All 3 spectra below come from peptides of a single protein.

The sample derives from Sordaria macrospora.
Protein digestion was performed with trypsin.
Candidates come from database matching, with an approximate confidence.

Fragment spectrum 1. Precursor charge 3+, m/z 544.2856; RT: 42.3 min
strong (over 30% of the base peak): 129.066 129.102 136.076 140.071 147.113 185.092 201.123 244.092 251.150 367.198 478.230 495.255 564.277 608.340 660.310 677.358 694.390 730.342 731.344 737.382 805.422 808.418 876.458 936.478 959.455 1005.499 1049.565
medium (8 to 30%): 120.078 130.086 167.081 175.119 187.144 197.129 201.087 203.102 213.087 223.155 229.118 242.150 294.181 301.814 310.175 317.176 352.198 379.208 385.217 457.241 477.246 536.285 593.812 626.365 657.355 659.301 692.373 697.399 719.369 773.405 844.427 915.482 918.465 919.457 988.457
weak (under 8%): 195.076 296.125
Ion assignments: 147.11: y1, 310.18: y2, 367.20: y3, 495.26: y4, 608.34: y5, 737.38: y6, 808.42: y7, 936.48: y8, 1049.57: y9, 593.81: y10++, 129.10: y1-H2O, 130.09: y1-NH3, 477.25: y4-H2O, 478.23: y4-NH3, 719.37: y6-H2O, 918.47: y8-H2O, 919.46: y8-NH3, 692.37: y12-NH3++, 213.09: b2-H2O, 564.28: b5-H2O, 677.36: b6-H2O, 805.42: b7-H2O, 876.46: b8-H2O, 1005.50: b9-H2O, 203.10: a2, 201.09: int AE, 223.16: int LH-CO, 242.15: int LQ, 251.15: int LH, 352.20: int TLH, 379.21: int HLQ, 136.08: imm. Y
Sequence: ETTLHLQAELQGYK (99%)
Looks chimeric with: GADLASDYFK/2 at m/z 543.76, with 129.07: b2, 244.09: b3, 294.18: y2, 457.24: y3, 659.30: y5, 730.34: y6

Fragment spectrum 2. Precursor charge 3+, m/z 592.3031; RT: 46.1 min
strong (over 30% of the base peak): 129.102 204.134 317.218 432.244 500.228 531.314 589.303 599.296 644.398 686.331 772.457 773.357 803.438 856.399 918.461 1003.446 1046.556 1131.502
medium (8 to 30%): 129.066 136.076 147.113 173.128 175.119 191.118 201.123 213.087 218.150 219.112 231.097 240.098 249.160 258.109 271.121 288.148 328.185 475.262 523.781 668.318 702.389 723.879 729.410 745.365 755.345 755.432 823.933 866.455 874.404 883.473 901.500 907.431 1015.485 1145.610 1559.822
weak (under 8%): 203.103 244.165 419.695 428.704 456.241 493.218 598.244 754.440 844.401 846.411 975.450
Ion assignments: 147.11: y1, 204.13: y2, 317.22: y3, 432.24: y4, 531.31: y5, 644.40: y6, 772.46: y7, 901.50: y8, 288.15: b2, 500.23: b4, 599.30: b5, 686.33: b6, 773.36: b7, 874.40: b8, 1003.45: b9, 1131.50: b10, 129.10: y1-H2O, 754.44: y7-H2O, 755.43: y7-NH3, 271.12: b2-NH3, 668.32: b6-H2O, 755.35: b7-H2O, 856.40: b8-H2O, 428.70: b8-H2O++, 493.22: b9-H2O++, 745.37: a7, 846.41: a8, 975.45: a9, 203.10: int TE-CO, 213.09: int PD, 231.10: int TE, 240.10: int EQ-H2O, 258.11: int EQ, 328.19: int LVD
Sequence: MRPDVSSTEQLVDIGK (99%)

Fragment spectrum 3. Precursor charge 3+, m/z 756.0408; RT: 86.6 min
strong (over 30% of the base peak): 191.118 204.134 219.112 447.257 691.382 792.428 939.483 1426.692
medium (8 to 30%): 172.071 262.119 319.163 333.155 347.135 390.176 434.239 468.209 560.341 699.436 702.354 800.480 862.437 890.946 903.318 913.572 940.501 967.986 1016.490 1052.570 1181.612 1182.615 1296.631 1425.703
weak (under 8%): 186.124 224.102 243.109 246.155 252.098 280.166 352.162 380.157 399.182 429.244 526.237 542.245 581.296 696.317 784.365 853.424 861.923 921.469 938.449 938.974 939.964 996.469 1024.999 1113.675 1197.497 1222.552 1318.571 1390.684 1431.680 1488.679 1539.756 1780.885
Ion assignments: 204.13: y2, 319.16: y3, 447.26: y4, 560.34: y5, 691.38: y6, 792.43: y7, 939.48: y8, 1052.57: y9, 1181.61: y10, 1296.63: y11, 1425.70: y12, 861.92: y15++, 938.97: y17++, 219.11: b2, 333.16: b3, 390.18: b4, 186.12: y2-H2O, 429.24: y4-H2O, 921.47: y8-H2O, 853.42: y15-NH3++, 526.24: b6-H2O, 1197.50: b12-NH3, 191.12: a2, 172.07: int NG, 262.12: int FN, 542.25: int PSIED, 581.30: int PGPSIE, 1182.62: y10 isotope
Sequence: AFNGPGPSIEDELFTMIKDGK (99%)

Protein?
COP9 signalosome complex subunit 1 (SMACR_02267, A0A8S8ZEI0).

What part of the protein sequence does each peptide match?
ETTLHLQAELQGYK (108-121), MRPDVSSTEQLVDIGK (156-171), AFNGPGPSIEDELFTMIKDGK (356-376).

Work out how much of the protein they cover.
11% coverage, from 51 of 455 residues.